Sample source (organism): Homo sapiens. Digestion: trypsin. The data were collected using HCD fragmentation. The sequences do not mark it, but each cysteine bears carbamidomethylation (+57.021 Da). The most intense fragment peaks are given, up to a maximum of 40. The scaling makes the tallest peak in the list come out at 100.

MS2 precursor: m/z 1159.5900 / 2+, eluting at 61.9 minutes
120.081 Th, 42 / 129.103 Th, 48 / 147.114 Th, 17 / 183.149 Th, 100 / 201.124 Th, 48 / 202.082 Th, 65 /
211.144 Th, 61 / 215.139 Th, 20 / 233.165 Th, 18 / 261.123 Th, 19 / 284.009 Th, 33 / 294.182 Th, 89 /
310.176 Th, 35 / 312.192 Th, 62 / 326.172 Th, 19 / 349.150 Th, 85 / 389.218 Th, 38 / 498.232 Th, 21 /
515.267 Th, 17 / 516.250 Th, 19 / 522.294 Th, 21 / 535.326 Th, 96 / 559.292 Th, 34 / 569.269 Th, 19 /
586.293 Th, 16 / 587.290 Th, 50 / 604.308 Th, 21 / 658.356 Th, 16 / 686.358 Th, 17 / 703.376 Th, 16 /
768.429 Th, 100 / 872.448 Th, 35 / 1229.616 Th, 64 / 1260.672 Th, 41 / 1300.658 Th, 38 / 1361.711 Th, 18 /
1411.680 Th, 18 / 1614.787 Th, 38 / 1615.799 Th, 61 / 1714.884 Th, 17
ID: SNFIAAVSVQ(deam)AAGTQSSYPYKK
How sure: very likely
Elemental formula: C104H160N26O34; Calculated mass: 2317.1590 Da; Error: +2.8 ppm; Share of listed intensity explained: 50%; Protein match: Ribokinase (RBKS, Q9H477); Organism: Homo sapiens; Observed mass: 2317.165 Da
Ion assignments:
ion	m/z
y1	147.114
y4	535.326
y7	872.448
y11	1229.616
y12	1300.658
y15	1615.799
y16	1714.884
b2	202.082
b3	349.150
b6	604.308
b7	703.376
y1-18	129.103
y13-18	1411.680
b5-18	515.267
b5-17	516.250
b6-18	586.293
b6-17	587.290
b7-17	686.358
YP internal	261.123
PYK internal	389.218
imm F	120.081